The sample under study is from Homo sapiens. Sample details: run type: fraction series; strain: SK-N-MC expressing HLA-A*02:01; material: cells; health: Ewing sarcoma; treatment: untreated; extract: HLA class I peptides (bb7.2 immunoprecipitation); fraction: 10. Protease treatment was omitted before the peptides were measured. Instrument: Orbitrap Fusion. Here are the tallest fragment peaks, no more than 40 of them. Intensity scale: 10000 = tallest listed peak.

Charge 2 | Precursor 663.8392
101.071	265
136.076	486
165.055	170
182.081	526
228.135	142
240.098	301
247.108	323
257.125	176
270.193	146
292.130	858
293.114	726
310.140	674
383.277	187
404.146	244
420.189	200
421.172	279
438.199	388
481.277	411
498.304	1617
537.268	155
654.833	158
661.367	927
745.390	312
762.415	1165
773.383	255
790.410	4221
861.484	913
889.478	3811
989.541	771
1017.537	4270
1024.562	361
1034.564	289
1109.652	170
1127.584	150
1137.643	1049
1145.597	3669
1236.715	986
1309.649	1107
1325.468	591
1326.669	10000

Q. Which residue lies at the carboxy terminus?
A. Tyrosine (Y)

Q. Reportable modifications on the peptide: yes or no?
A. No, none to report.

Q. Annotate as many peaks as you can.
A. y1 +Y = 182.081 | y2 +Q = 310.140 | y3 +Q = 438.199 | y4 +V = 537.268 | b2 +RL = 270.193 | b3 +L = 383.277 | b4 +D = 498.304 | b5 +Y = 661.367 | b6 +E = 790.410 | b7 +V = 889.478 | b8 +Q = 1017.537 | b9 +Q = 1145.597 | y2-H2O = 292.130 | y2-NH3 = 293.114 | y3-H2O = 420.189 | y3-NH3 = 421.172 | b4-NH3 = 481.277 | b6-NH3 = 773.383 | b9-H2O = 1127.584 | a6 = 762.415 | a7 = 861.484 | a8 = 989.541 | precursor-H2O^2+ = 654.833 | precursor = 1326.669 | internal VQ = 228.135 | internal QQ = 257.125 | immonium Q = 101.071 | immonium Y = 136.076

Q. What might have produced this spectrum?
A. RLLDYEVQQY
Posterior probability: 99%
Other contenders: n/a

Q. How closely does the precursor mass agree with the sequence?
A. The error is +1.7 ppm, given a calculated m/z of 663.8381.